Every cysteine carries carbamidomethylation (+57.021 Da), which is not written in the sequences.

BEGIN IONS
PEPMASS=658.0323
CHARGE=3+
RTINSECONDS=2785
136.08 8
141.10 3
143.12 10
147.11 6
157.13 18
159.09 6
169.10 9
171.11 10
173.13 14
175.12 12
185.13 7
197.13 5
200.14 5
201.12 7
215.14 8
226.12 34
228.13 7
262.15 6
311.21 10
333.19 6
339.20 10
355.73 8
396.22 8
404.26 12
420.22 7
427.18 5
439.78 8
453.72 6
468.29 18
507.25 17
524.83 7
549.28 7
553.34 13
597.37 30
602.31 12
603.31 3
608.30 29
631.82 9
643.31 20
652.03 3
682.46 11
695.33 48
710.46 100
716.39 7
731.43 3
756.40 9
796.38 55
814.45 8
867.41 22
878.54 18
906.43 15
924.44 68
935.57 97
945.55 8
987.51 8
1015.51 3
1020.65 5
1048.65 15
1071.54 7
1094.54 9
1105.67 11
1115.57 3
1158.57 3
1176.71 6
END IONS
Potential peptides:
  RLEVVLPAGLGATSTSSASR (0.99)
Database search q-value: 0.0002; Protein: biotin carboxylase (accC, Q0RRE8); Organism: Frankia alni; Order not fixed by the main ion series: R1-V5
Labelled peaks:
- 710.46: b6+
- 935.57: b9+
- 924.44: y10+
- 796.38: y8+
- 695.33: y7+
- 226.12: internal PAG
- 597.37: b5+
- 608.30: y6+
- 867.41: y9+
- 468.29: b9++
- 878.54: b8+
- 507.25: y5+
- 1048.65: b10+
- 906.43: y10-H2O+
- 553.34: b11++
- 175.12: y1+
- 404.26: b7++
- 682.46: a6+
- 1105.67: b11+
- 171.11: internal GL
- 339.20: internal LPAG
- 143.12: internal GL-CO
- 169.10: internal PA
- 1094.54: y12+
- 631.82: y14++
- 355.73: b6++
- 396.22: internal PAGLG
- 439.78: b8++
- 228.13: internal GLG
- 420.22: y4+
- 524.83: b10++
- 453.72: y10-H2O++
- 262.15: y2+
- 1176.71: b12+
- 333.19: y3+
- 1020.65: a10+
- 141.10: internal PA-CO
- 652.03: precursor-H2O+++

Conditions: Organism: Frankia alni. Sample conditions: strain: ACN14a. Enzymatic digestion was performed using trypsin. Note that the instrument was Q Exactive HF.